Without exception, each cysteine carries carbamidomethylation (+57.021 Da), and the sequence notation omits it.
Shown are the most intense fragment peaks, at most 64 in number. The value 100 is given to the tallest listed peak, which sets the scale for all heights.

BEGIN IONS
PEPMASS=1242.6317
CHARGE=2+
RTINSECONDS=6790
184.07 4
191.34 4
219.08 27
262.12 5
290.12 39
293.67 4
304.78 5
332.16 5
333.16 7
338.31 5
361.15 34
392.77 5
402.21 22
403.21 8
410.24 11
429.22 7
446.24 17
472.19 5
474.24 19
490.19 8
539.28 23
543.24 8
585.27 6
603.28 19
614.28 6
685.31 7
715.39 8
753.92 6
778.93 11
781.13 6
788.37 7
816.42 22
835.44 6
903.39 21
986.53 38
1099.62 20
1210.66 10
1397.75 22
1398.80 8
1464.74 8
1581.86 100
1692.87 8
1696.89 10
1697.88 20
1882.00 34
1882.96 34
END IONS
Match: AM[Oxidation]AALEGQDPSGLQLGLTEALHFV
P(correct): 0.99
PTMs: oxidation on M2
Elemental formula: C109H174N28O36S
Mass error: +4.9 ppm
Bond coverage: 13 of 23
Stretches of unproven order: A1-M2, G7-Q8, P10-S11, G12-Q14, G16-L17, E19-L21, H22-V24
Fragment matches:
m/z 219.08: b_2
m/z 262.12: a_3
m/z 290.12: b_3
m/z 333.16: a_4
m/z 361.15: b_4
m/z 402.21: y_3
m/z 410.24: b_5-CH4SO
m/z 446.24: a_5
m/z 474.24: b_5
m/z 539.28: b_6-CH4SO
m/z 585.27: b_6-H2O
m/z 603.28: b_6
m/z 715.39: y_6
m/z 788.37: b_8
m/z 816.42: y_7
m/z 903.39: b_9
m/z 986.53: y_9
m/z 1099.62: y_10
m/z 1210.66: y_11-NH3
m/z 1397.75: y_13
m/z 1581.86: y_15
m/z 1696.89: y_16
m/z 1697.88: y_16 iso1
m/z 1882.00: y_18

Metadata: The origin of the sample is Homo sapiens. MS/MS fragmentation: HCD.